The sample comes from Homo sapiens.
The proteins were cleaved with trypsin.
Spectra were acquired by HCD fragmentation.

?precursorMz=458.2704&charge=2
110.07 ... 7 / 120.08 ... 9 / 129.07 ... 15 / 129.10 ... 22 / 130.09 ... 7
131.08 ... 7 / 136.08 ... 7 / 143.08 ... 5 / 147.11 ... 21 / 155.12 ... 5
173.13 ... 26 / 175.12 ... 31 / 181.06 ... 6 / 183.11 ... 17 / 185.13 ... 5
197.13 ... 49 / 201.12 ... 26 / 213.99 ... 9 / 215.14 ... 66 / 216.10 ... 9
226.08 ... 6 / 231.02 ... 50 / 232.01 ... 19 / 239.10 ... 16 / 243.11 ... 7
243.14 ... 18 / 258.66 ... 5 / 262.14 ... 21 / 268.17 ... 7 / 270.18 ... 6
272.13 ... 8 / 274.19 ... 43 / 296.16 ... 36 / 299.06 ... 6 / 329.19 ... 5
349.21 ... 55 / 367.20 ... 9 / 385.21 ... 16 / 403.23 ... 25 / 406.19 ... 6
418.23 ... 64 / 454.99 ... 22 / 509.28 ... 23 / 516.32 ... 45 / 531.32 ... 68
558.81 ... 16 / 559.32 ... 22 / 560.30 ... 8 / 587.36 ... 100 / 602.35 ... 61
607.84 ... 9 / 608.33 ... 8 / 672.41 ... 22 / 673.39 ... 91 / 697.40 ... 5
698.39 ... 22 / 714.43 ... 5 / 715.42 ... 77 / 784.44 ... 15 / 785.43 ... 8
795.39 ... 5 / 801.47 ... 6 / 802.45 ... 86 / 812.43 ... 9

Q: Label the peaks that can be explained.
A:
175.12 → y1
274.19 → y2
403.23 → y3
516.32 → y4
258.66 → y4 2+
587.36 → y5
715.42 → y6
802.45 → y7
201.12 → b2
698.39 → y6-NH3
784.44 → y7-H2O
785.43 → y7-NH3
183.11 → b2-H2O
173.13 → a2

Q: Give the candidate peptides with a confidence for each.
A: LSQALQ[Deamidated]VR, firm

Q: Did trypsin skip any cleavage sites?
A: Zero.

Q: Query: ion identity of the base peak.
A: The ion observed at m/z 587.36 is y5. It represents the last 5 residues (ALQVR), charge 1+.

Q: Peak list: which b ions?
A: b2.

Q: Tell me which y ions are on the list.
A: y1, y2, y3, y4, y5, y6 and y7.